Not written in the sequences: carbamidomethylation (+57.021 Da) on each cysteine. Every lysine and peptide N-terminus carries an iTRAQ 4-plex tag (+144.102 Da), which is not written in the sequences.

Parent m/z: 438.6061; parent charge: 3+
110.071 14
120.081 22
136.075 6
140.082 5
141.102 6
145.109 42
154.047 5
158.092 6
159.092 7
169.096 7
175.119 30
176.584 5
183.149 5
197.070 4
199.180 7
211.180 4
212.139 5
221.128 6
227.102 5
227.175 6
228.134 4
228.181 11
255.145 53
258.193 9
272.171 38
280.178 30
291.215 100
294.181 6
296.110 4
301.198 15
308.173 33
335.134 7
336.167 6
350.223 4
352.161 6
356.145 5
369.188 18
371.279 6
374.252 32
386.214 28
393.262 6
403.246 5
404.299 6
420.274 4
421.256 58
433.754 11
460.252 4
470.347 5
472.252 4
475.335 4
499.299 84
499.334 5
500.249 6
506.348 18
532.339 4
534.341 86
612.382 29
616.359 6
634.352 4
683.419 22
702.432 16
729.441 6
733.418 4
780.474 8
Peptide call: YLLPAILNPR (confidence 99%)
Mods: only the fixed ones
Molecular formula: C60[13C]3H104N15[15N]O14
Error: -1.8 ppm
Share of listed intensity explained: 64%
Bond coverage: 9 of 9
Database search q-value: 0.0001
Protein: von Willebrand factor A domain-containing protein 5A (Vwa5a, Q99KC8)
Position in protein: 143-152
Protein's organism: Mus musculus
Order not shown by the fragments: none
Ion assignments:
| m/z | ion |
|---|---|
| 175.12 | y1 |
| 272.17 | y2 |
| 386.21 | y3 |
| 499.30 | y4 |
| 612.38 | y5 |
| 683.42 | y6 |
| 780.47 | y7 |
| 308.17 | b1 |
| 421.26 | b2 |
| 534.34 | b3 |
| 702.43 | b5 |
| 158.09 | y1-NH3 |
| 255.15 | y2-NH3 |
| 369.19 | y3-NH3 |
| 403.25 | b2-H2O |
| 280.18 | a1 |
| 393.26 | a2 |
| 506.35 | a3 |
| 141.10 | PA-CO internal |
| 169.10 | PA internal |
| 199.18 | LL-CO internal |
| 227.18 | LL internal |
| 228.13 | LN internal |
| 136.08 | imm(Y) |
| 145.11 | tag ion |

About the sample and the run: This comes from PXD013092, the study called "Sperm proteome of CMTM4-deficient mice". The material is from Mus musculus. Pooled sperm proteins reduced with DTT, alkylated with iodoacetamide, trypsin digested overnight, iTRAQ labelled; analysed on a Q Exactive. Sample conditions: material: sperm; itraq mix: Cmtm4 knockout and wild type. Proteolytic enzyme: trypsin. MS instrument: Q Exactive.